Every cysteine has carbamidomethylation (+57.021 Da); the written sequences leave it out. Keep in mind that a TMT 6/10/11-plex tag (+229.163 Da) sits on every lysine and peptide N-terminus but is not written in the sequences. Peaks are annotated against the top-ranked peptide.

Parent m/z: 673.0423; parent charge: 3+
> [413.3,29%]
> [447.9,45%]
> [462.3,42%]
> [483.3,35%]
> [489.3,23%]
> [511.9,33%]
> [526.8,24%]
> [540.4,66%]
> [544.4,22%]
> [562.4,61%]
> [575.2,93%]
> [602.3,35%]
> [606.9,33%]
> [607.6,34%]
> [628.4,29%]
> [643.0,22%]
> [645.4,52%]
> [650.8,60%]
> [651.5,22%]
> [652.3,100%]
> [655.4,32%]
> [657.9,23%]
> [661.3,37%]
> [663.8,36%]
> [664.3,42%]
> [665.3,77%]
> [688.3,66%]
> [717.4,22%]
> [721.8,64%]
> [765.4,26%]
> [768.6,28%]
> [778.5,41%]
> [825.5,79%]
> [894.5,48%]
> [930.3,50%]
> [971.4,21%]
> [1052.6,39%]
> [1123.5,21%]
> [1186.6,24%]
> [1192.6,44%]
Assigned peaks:
ion	m/z
b4+	652.3
y5+	575.2
y7+	825.5
b11++	665.3
b9++	540.4
y6+	688.3
b12++	721.8
y11++	562.4
b6+	894.5
b6++	447.9
b10+	1192.6
y4+	462.3
b13++	778.5
y10+	1052.6
b7++	483.3
b8++	511.9
y7++	413.3
y15++	768.6
b5+	765.4
y10++	526.8
y9-H2O++ or y14+++	489.3
y11+	1123.5
Sequences that fit: {"HDAVLEAGGLHIIGTER": "firm"}
Mods: only the fixed ones
Molecular formula: C85[13C]4H146N25[15N]O27
Calculated mass: 2016.0955 Da
Mass error: +4.7 ppm
Bonds covered: 11 of 16
Source protein: Protein translocase subunit SecA (secA, P10408)
Organism: Escherichia coli
Order not fixed by the main ion series: H1-D2, A3-V4, G14-R17

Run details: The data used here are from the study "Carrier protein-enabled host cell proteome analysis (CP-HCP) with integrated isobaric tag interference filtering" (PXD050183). Sample species: Escherichia coli. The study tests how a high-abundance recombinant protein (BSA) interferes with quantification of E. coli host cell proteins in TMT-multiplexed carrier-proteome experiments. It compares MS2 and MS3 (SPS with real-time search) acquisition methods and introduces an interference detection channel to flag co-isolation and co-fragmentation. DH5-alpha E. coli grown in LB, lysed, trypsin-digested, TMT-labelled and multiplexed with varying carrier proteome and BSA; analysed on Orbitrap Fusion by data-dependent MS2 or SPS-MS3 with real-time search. Conditions of this sample: strain: DH5-alpha; material: cell lysate digest; medium: LB broth. The enzyme used for digestion was trypsin. For these measurements the instrument was Orbitrap Fusion and fragmentation was done by CID. MS2 resolution: low (0.5 m/z tolerance).